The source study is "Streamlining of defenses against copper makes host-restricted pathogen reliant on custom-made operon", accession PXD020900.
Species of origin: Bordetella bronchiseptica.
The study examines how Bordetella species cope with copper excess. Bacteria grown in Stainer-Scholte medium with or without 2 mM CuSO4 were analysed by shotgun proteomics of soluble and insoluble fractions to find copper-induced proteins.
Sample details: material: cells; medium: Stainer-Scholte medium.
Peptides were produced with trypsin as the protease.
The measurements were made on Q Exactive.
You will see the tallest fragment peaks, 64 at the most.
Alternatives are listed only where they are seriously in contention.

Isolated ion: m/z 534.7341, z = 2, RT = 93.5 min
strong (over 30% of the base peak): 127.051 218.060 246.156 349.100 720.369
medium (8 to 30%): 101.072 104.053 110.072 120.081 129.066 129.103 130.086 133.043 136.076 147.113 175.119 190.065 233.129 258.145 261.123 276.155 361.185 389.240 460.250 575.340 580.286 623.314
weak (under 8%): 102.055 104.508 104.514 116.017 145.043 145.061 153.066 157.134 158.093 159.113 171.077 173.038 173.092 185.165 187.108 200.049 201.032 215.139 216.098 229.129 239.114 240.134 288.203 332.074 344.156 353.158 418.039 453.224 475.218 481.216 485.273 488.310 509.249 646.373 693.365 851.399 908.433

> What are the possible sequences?
C[+57.0215]GMPYVDAR [99%]

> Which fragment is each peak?
218.060 b2, 720.369 y6, 246.156 y2, 349.100 b3, 133.043 a1, 175.119 y1, 104.053 imm(M), 190.065 a2, 233.129 int PY-CO, 261.123 int PY, 623.314 y5, 136.076 imm(Y), 460.250 y4, 361.185 y3, 158.093 y1-NH3, 475.218 int PYVD, 908.433 y8, 344.156 y3-NH3, 200.049 b2-H2O, 229.129 y2-NH3

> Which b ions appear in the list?
b2 and b3.

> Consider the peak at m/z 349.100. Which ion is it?
The ion observed at m/z 349.100 is b3. It represents the first 3 residues (CGM), charge 1+.

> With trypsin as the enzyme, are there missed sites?
No, none.

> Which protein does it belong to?
Small ribosomal subunit protein uS2 (rpsB, Q7WJ94), residues 85 to 93.